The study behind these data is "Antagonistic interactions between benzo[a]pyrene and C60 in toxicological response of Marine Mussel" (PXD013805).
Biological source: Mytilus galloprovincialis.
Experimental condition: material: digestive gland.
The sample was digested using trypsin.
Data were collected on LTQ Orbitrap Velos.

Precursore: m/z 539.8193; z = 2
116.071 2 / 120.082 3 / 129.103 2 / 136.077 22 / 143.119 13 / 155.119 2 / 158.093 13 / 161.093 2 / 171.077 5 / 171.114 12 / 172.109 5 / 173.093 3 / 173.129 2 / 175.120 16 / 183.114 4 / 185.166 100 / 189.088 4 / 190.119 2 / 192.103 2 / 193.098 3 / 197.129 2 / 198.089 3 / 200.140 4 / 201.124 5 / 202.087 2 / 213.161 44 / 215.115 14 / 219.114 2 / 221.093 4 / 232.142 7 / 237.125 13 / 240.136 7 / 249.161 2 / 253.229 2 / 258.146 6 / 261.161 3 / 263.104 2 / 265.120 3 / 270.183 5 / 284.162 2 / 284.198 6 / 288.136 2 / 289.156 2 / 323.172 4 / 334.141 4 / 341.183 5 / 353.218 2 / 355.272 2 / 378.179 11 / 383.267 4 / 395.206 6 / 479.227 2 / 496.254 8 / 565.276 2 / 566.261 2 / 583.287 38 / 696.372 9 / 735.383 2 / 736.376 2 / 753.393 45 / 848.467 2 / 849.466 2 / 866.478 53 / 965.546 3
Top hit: LVLGISTYGR
Match probability: 0.50
Other candidates: IVLGISTYGR (0.50)
Peak annotations (top candidate): 136.077 is immonium Y, 143.119 is int LG-CO, 158.093 is y_1-NH3, 161.093 is int ST-CO, 171.077 is int ST-H2O, 171.114 is int LG, 173.129 is int IS-CO, 175.120 is y_1, 183.114 is int IS-H2O, 185.166 is a_2, 189.088 is int ST, 193.098 is int YG-CO, 201.124 is int IS, 213.161 is b_2, 215.115 is y_2-NH3, 221.093 is int YG, 232.142 is y_2, 237.125 is int TY-CO, 240.136 is int GIS-H2O, 258.146 is int GIS, 265.120 is int TY, 270.183 is int VLG, 284.198 is int LGI, 355.272 is a_4, 378.179 is y_3-NH3, 383.267 is b_4, 395.206 is y_3, 479.227 is y_4-NH3, 496.254 is y_4, 565.276 is y_5-H2O, 566.261 is y_5-NH3, 583.287 is y_5, 696.372 is y_6, 735.383 is y_7-H2O, 753.393 is y_7, 848.467 is y_8-H2O, 849.466 is y_8-H2O isotope, 866.478 is y_8, 965.546 is y_9